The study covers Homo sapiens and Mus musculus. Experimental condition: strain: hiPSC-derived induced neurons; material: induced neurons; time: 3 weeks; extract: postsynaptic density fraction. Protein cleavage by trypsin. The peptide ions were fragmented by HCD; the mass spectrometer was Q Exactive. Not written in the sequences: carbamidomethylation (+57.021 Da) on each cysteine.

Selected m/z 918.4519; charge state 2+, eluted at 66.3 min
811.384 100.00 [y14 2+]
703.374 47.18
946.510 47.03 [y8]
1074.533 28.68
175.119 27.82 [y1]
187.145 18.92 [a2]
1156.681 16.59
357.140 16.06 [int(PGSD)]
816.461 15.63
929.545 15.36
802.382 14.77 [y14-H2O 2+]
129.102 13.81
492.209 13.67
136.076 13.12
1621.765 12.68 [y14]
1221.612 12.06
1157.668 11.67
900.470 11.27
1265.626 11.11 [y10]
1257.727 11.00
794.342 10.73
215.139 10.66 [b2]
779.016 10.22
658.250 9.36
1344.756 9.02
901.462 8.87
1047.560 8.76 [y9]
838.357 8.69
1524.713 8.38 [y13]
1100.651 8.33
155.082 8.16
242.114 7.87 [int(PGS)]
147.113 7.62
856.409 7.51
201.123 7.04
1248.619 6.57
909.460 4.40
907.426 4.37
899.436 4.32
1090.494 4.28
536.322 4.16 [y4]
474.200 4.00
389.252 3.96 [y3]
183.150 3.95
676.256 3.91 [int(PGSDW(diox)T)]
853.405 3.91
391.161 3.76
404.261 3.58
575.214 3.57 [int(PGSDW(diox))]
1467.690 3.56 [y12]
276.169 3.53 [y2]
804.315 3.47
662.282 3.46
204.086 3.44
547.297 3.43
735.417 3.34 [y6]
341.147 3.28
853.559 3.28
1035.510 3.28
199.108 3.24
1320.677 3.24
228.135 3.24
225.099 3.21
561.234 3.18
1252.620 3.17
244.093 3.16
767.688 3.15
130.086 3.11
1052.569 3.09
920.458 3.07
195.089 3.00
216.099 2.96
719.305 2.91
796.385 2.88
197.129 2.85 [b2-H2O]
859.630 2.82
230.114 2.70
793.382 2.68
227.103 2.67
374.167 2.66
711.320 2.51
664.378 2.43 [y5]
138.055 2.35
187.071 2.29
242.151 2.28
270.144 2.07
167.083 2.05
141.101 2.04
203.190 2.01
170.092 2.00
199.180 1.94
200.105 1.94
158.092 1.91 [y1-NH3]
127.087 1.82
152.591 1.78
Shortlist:
1) TLPGSDW(diox)TPNAQFITR (confidence 90%)
Molecular formula: C81H122N22O27 | Calculated monoisotopic mass: 1834.8850 Da | Precursor mass error: +2.3 ppm | Matched intensity: 41% | Cleavages seen: 12 of 15 | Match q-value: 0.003 | Source protein: Methionine--tRNA ligase, cytoplasmic (MARS1, P56192) | Position in protein: 468-483 | Protein's organism: Homo sapiens | Precursor neutral mass: 1834.889 Da | Order not shown by the fragments: T1-L2, S5-D6, P9-N10